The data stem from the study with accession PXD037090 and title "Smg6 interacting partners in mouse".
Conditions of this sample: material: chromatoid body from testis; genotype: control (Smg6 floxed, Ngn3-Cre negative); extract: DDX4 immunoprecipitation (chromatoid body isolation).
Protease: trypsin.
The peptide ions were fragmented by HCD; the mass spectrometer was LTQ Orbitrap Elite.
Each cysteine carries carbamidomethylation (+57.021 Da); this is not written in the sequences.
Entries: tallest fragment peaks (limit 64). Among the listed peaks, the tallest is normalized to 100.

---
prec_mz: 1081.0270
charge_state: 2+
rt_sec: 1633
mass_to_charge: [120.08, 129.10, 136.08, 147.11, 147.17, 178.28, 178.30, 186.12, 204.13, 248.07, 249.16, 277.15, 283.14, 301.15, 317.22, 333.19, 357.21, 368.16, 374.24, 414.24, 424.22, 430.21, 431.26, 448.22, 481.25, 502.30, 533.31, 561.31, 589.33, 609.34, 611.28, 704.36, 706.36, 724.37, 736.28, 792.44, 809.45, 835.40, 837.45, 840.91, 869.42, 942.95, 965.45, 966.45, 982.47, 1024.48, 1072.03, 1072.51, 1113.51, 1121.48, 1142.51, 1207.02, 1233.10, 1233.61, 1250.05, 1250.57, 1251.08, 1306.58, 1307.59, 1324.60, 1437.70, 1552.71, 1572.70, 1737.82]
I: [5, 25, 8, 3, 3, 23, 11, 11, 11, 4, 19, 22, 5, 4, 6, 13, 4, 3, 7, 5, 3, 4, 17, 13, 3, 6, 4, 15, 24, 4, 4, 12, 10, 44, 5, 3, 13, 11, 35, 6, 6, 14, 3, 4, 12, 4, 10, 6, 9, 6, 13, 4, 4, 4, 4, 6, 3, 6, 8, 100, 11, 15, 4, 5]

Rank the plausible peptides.
IYFGKDIPNMFMDSAGGLGK
Confidence: almost certain, 99%

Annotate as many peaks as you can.
1324.60 = y13; 724.37 = b6; 837.45 = b7; 129.10 = y1-H2O; 589.33 = y7; 277.15 = b2; 249.16 = a2; 431.26 = y5; 1552.71 = y15; 942.95 = y18++; 448.22 = int(FGKD); 333.19 = int(FGK); 809.45 = a7; 982.47 = y10; 704.36 = y8; 186.12 = y2-H2O; 1437.70 = y14; 835.40 = y9; 204.13 = y2; 1072.03 = precursor-H2O++; 706.36 = b6-H2O; 1113.51 = y11; 136.08 = imm(Y); 1307.59 = y13-NH3; 374.24 = y4; 840.91 = y16++; 869.42 = y17++; 1306.58 = y13-H2O; 502.30 = y6; 1072.51 = precursor-NH3++; 317.22 = y3; 1737.82 = y17; 120.08 = imm(F); 736.28 = int(PNMFMD); 414.24 = y5-NH3; 609.34 = b5; 357.21 = y4-NH3; 1024.48 = y19++; 301.15 = int(GKD); 424.22 = b3; 147.11 = y1; 481.25 = b4; 965.45 = y10-NH3

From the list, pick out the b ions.
b2, b3, b4, b5, b6 and b7.

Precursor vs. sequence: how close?
The mass error is +0.5 ppm, as the calculated m/z is 1081.0265.

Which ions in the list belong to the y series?
y1, y2, y3, y4, y5, y6, y7, y8, y9, y10, y11, y13, y14, y15, y16, y17, y18 and y19.